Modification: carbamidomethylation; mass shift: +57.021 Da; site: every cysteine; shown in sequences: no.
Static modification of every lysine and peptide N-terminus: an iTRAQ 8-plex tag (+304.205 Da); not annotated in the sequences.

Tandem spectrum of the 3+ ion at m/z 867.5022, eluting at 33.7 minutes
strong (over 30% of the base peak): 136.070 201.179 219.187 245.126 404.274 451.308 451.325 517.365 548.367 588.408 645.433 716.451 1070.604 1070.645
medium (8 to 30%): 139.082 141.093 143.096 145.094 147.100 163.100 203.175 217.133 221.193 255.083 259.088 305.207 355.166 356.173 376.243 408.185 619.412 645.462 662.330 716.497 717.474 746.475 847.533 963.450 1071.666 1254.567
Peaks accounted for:
- y1, 451.325
- y2, 548.367
- y3, 645.433
- y4, 746.475
- y5, 847.533
- b1, 404.274
- b2, 517.365
- b3, 588.408
- b4, 716.451
- b7, 1070.604
Best match: VIAQPEQPFYLYTTPPK
Confidence in the match: 99%
Alternative assignments: none close
Modifications: only the fixed ones
Molecular formula: C110[13C]14H190N26[15N]2O32
Cleavages seen: 10 of 16
Neutral mass: 2599.485 Da
Stretches of unproven order: P5-Q7, P8-Y12

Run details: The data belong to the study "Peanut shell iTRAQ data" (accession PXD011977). organism=Arachis hypogaea. Sample conditions: run type: fraction series; material: shell; extract: high-pH reversed-phase peptide fraction; itraq channels: mixed treatment conditions. Digestion was done with trypsin. Instrument: TripleTOF 5600.